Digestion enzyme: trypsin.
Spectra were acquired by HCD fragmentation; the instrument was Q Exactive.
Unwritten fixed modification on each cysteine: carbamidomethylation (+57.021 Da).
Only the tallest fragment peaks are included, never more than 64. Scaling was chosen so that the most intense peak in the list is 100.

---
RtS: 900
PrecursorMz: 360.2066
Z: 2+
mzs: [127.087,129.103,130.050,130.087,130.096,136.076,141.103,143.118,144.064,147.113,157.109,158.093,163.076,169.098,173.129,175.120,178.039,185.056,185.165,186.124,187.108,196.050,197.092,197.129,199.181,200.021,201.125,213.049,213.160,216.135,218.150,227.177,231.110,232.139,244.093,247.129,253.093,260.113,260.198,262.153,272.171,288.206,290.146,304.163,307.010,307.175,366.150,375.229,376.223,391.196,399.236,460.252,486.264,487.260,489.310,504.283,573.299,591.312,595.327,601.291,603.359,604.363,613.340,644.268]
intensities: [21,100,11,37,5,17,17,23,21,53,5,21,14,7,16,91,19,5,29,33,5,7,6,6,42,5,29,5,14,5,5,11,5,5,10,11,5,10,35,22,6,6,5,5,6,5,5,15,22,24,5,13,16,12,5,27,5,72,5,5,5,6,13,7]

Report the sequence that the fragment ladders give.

The precursor at m/z 360.2066, charge 2+, has a neutral mass of 718.399 Da.

Stepping through the y ions from the C-terminus, beginning from water plus a proton (19.018):
y1 147.113: +128.095 = K
y2 218.150: +71.037 = A
y4 376.223: +158.073 = possibly A + S, or G + T
y5 504.283: +128.060 = Q
y6 591.312: +87.029 = S
MH+ exceeds the last y ion by 128.09, corresponding to K

From the N-terminus, the b series, with one proton (1.007) as its origin:
b2 216.135: +215.128 = possibly K + S
b 573.299: +357.164 = unidentified residues
Subtracting water and the last b ion from MH+: 128.10 = K

Result: KSQ[gap 158.073]AK, incomplete where a mass is shown.

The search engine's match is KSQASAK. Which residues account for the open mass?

158.073: AS, 158.069 by calculation
Calculated mass 718.397 Da; observed 718.399 Da.

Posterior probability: 0.98
Assigned peaks: {"y1-H2O": 129.103, "y1-NH3": 130.087, "y1": 147.113, "y2-NH3": 201.125, "b2": 216.135, "y2": 218.150, "y4": 376.223, "y5-H2O": 486.264, "y5-NH3": 487.260, "y5": 504.283, "b6": 573.299, "y6": 591.312}